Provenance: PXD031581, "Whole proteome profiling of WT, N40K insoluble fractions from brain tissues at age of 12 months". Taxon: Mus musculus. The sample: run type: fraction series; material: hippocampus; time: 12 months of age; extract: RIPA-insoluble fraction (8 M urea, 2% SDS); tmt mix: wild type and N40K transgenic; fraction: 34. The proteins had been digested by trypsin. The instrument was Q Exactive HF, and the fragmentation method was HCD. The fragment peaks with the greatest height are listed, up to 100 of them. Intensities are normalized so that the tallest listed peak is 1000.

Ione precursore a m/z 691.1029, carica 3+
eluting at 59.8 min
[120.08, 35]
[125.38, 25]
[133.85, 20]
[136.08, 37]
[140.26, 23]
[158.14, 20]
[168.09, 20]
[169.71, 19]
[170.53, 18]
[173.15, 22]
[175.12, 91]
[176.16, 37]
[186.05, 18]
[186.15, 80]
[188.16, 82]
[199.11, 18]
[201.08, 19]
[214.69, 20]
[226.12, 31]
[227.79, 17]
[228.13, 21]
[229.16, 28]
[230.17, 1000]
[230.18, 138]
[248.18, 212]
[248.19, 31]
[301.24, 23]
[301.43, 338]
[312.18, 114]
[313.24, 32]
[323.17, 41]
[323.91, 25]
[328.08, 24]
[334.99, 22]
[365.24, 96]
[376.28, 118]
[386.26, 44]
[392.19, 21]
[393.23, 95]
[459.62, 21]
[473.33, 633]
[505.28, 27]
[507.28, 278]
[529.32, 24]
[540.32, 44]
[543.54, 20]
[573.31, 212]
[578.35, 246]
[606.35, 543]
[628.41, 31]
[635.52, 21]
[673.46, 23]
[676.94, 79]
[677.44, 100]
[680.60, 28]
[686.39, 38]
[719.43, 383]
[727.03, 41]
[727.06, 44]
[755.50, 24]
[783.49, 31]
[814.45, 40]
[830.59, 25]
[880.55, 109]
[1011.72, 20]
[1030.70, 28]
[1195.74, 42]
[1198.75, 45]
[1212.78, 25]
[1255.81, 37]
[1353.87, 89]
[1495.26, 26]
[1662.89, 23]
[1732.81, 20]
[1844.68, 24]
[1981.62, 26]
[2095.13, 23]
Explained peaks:
| m/z | ion |
|---|---|
| 376.28 | y1 +K(+229.16) |
| 473.33 | y2 +P |
| 830.59 | y3 +K(+229.16) |
| 1030.70 | y5 +SL |
| 1255.81 | y7 +PQ |
| 628.41 | y7²⁺ |
| 676.94 | y8²⁺ +P |
| 393.23 | b1 +(+229.16)-Y |
| 507.28 | b3 +GG |
| 606.35 | b4 +V |
| 719.43 | b5 +L |
| 365.24 | a1 |
| 578.35 | a4 |
| 323.17 | internal PPQ |
| 783.49 | internal PQSLK(+229.16) |
| 880.55 | internal PPQSLK(+229.16) |
| 136.08 | Y immonium |
| 230.17 | cleaved tag |
| 677.44 | y8²⁺ isotope |
Best match: (+229.16)-YGGVLPPQSLK(+229.16)PK(+229.16)
P(correct): 0.99
Next best: -
Modified residues: a TMT 6/10/11-plex tag on the N-terminus, a TMT 6/10/11-plex tag on K11 and a TMT 6/10/11-plex tag on K13
Elemental formula: C89[13C]12H166N19[15N]3O23
Mass error: +2.8 ppm
Explained intensity: 60%
Cleavages seen: 9 of 12
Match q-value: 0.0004
Organism: Mus musculus
Neutral mass: 2070.287 Da
Order taken from the database: P7-Q8, S9-L10